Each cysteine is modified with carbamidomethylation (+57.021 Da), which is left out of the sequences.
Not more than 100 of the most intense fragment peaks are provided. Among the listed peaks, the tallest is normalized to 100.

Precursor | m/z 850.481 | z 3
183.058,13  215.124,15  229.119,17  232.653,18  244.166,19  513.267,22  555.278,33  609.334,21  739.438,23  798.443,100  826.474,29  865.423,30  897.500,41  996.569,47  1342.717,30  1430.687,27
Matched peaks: 244.17 [y(2) +PK]; 798.44 [y(8)]; 897.50 [y(9) +V]; 996.57 [y(10) +V]; 513.27 [b(5)]; 739.44 [b(7) +LI]; 826.47 [b(8) +S]; 609.33 [b(6)-17]; 229.12 [int(DL)]; 555.28 [int(PIDSAA)]
Best match: QIVGDLISPGDFVVLVVPIDSAAPK
Reliability: 90%
PTMs: none
Chemical formula: C118H193N27O35
Bonds covered: 7 of 24
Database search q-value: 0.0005
From protein: Hydrogenase maturation GTPase HydF (hydF, B0MJA0)
Species: Anaerostipes caccae
Measured neutral mass: 2548.421 Da

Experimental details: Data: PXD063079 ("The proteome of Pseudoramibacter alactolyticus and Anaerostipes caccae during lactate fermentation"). The study's record names Anaerostipes caccae and Pseudoramibacter alactolyticus. The peptides come from proteins digested with trypsin. Mass spectrometer Q Exactive, fragmentation HCD.